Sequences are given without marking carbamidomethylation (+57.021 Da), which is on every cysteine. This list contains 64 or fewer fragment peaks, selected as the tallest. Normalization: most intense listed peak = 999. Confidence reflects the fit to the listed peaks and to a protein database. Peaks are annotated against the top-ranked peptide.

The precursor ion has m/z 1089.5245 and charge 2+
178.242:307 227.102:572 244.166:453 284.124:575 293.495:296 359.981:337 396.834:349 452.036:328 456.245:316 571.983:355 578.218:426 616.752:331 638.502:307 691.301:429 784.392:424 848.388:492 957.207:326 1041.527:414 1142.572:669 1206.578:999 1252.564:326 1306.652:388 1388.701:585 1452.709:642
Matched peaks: [(244.166, "y(2)"), (848.388, "y(9)"), (1206.578, "y(13)"), (1452.709, "y(15)"), (784.392, "y(9)-CH4SO"), (1041.527, "y(12)-CH4SO"), (284.124, "int. PEG")]
Possible peptides:
#1 QNPEGSLFVTSGLGGM[+15.9949]SGAQPK (confidence 60%)
#2 another sequence or form (confidence 40%)

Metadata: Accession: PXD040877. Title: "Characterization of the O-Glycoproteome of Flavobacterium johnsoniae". Sampled organism(s): Flavobacterium johnsoniae UW101. Recorded for this sample: strain: UW101; extract: SDS-PAGE gel bands, trypsin digest. The proteins had been digested by trypsin. The measurements were made on Orbitrap Fusion Lumos.